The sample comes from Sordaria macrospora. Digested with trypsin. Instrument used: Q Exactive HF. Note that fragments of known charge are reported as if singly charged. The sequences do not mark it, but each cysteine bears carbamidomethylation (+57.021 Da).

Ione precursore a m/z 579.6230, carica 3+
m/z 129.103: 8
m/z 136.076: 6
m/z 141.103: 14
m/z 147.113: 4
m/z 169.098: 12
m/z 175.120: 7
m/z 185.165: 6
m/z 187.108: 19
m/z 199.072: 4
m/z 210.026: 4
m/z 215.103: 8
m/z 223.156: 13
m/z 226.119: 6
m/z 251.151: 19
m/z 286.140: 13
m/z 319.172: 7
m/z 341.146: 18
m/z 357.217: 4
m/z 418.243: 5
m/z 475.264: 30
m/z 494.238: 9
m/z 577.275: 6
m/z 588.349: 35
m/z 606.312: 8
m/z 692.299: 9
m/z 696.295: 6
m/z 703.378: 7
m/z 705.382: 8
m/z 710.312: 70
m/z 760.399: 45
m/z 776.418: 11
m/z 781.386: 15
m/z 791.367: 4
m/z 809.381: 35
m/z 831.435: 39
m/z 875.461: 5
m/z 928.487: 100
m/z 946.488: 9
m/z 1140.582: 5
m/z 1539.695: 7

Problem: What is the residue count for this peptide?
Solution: 18 residues in total.

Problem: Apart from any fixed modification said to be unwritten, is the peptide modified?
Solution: No, there is none to report.

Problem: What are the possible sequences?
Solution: HIGADTDVPAGDIGVGSR [99%]

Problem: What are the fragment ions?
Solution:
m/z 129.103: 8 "?"
m/z 136.076: 6 "?"
m/z 141.103: 14 "internal PA-28"
m/z 147.113: 4 "?"
m/z 169.098: 12 "internal PA"
m/z 175.120: 7 "y1"
m/z 185.165: 6 "?"
m/z 187.108: 19 "internal DV-28"
m/z 199.072: 4 "?"
m/z 210.026: 4 "?"
m/z 215.103: 8 "internal DV"
m/z 223.156: 13 "a2"
m/z 226.119: 6 "internal PAG"
m/z 251.151: 19 "b2"
m/z 286.140: 13 "internal GDI"
m/z 319.172: 7 "y3"
m/z 341.146: 18 "internal PAGD"
m/z 357.217: 4 "?"
m/z 418.243: 5 "y4"
m/z 475.264: 30 "y5"
m/z 494.238: 9 "b5"
m/z 577.275: 6 "b6-18"
m/z 588.349: 35 "y6"
m/z 606.312: 8 "?"
m/z 692.299: 9 "b7-18"
m/z 696.295: 6 "?"
m/z 703.378: 7 "y7"
m/z 705.382: 8 "?"
m/z 710.312: 70 "b7"
m/z 760.399: 45 "y8"
m/z 776.418: 11 "?"
m/z 781.386: 15 "a8"
m/z 791.367: 4 "b8-18"
m/z 809.381: 35 "b8"
m/z 831.435: 39 "y9"
m/z 875.461: 5 "?"
m/z 928.487: 100 "y10"
m/z 946.488: 9 "?"
m/z 1140.582: 5 "?"
m/z 1539.695: 7 "?"